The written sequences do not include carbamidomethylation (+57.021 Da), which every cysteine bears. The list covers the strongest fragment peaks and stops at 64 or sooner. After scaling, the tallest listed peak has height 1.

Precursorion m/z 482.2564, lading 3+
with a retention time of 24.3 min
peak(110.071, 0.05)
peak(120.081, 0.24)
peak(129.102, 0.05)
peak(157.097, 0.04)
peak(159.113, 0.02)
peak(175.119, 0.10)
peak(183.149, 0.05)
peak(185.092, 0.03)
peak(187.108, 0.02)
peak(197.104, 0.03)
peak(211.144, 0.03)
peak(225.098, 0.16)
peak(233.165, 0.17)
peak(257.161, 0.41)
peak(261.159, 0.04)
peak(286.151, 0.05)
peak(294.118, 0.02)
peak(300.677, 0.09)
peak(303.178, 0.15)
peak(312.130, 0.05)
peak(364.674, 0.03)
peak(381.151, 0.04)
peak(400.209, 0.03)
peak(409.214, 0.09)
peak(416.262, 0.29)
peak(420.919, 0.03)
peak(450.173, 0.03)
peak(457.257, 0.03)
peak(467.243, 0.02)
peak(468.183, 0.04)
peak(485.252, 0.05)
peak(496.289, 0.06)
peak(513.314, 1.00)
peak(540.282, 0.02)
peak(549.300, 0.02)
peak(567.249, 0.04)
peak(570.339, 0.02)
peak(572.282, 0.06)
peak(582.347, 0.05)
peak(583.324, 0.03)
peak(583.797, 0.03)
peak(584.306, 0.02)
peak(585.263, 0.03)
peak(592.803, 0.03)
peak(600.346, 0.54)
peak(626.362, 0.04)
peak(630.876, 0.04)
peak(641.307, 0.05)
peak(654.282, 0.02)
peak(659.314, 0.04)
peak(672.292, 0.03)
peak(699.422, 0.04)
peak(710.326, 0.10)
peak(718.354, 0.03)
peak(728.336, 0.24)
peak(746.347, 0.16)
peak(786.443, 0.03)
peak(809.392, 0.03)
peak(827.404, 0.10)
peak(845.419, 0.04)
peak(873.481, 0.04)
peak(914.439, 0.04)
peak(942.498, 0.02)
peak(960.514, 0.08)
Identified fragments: y4 513.314, y5 600.346, y4(2+) 257.161, y3 416.262, b7-H2O 728.336, imm(F) 120.081, a2 233.165, internal SH 225.098, b7 746.347, y2 303.178, y1 175.119, b8-H2O 827.404, y5(2+) 300.677, y9 960.514, y4-NH3 496.289, b5 572.282, imm(H) 110.071, y2-NH3 286.151, internal PL-CO 183.149, internal SHS 312.130, b6-H2O 641.307, b4 485.252, internal SP-CO 157.097, b8 845.419, b2 261.159, b6 659.314, y8 873.481, b9-H2O 914.439, y5-NH3 583.324, y7 786.443, internal SP 185.092, internal PL 211.144, y11(2+) 592.803, y11-H2O(2+) 583.797, b7-H2O(2+) 364.674, a4 457.257, a7 718.354, internal SH-CO 197.104, y9-H2O 942.498, internal SV-CO 159.113, internal SV 187.108, internal SHS-H2O 294.118, b4-H2O 467.243, y10-H2O(2+) 540.282
Match: FISHSSSVSPLQR, firm
Formula: C63H101N19O20
Monoisotopic mass: 1443.7470 Da
Precursor error: +0.2 ppm
Intensity explained: 86%
Stretches of unproven order: F1-I2, S3-H4

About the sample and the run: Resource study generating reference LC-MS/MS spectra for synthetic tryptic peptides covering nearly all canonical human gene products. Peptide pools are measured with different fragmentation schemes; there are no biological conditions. Sample details: run type: standard. Fragmentation by HCD. Material: synthetic peptides.